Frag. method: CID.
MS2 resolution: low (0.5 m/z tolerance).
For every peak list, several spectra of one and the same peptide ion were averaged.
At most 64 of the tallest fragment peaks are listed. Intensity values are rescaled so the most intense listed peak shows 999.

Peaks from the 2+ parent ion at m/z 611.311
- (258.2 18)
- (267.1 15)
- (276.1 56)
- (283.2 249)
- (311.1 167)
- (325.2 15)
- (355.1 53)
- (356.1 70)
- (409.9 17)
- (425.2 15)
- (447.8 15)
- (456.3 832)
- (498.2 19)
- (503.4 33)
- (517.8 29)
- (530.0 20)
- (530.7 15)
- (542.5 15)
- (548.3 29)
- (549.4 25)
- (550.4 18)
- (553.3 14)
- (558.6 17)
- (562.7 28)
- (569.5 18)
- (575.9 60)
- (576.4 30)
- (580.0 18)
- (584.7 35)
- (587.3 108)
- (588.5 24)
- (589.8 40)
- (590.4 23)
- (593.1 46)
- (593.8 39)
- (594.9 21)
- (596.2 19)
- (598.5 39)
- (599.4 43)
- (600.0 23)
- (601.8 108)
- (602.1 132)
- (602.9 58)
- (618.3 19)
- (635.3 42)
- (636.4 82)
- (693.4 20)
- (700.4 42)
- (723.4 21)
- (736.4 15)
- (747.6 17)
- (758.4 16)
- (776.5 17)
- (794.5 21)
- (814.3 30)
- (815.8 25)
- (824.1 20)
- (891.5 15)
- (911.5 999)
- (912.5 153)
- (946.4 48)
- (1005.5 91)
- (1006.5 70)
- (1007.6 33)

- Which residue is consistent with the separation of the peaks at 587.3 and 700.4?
  The spacing of 113.1 matches leucine or isoleucine (L/I), whose residue mass is 113.1.

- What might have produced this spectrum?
  1. YFPNLPVDEK [almost certain]

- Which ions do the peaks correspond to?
  276.1 (y2); 283.2 (a2); 311.1 (b2); 456.3 (y8 2+); 587.3 (y5); 602.1 (precursor-H2O 2+); 635.3 (b5); 700.4 (y6); 911.5 (y8); 912.5 (y8 isotope); 946.4 (b8)

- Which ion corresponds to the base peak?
  m/z 911.5, ion y8, the last 8 residues (PNLPVDEK), charge 1+.

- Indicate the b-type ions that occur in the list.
  b2, b5 and b8.